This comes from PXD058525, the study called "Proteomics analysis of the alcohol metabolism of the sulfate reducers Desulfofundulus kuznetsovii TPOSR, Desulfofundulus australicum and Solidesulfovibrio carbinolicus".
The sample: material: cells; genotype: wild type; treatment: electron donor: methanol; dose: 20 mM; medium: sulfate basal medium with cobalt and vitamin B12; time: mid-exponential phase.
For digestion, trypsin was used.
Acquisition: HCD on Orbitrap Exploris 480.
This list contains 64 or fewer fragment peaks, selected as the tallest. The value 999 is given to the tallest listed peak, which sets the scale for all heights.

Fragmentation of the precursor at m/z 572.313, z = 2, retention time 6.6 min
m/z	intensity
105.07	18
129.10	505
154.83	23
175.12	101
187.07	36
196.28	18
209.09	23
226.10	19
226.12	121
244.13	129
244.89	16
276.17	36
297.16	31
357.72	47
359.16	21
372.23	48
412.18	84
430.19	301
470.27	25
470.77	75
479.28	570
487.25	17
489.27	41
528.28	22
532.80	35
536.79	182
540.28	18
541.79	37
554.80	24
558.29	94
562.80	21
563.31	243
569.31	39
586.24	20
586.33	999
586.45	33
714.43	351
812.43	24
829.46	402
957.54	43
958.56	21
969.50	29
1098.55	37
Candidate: ADKDKPNVTR
Probability: 0.99
Modifications: none
Molecular formula: C47H82N16O17
Matched intensity: 80%
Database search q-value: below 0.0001
Neutral mass: 1142.611 Da
Residues whose order the peaks leave open: N7-V8
Assigned peaks: 175.12: y(1); 187.07: b(2); 244.13: internal DK; 276.17: y(2); 297.16: b(3)-H2O; 357.72: y(6)^2+; 372.23: internal KDK; 412.18: b(4)-H2O; 430.19: b(4); 470.27: y(8)-H2O^2+; 470.77: y(8)-NH3^2+; 479.28: y(8)^2+; 487.25: internal DKDK; 489.27: y(4); 528.28: y(9)-NH3^2+; 536.79: y(9)^2+; 540.28: b(5)-H2O; 558.29: b(5); 563.31: prec-H2O^2+; 569.31: y(5)-NH3; 586.33: y(5); 714.43: y(6); 812.43: y(7)-NH3; 829.46: y(7); 957.54: y(8); 969.50: b(9)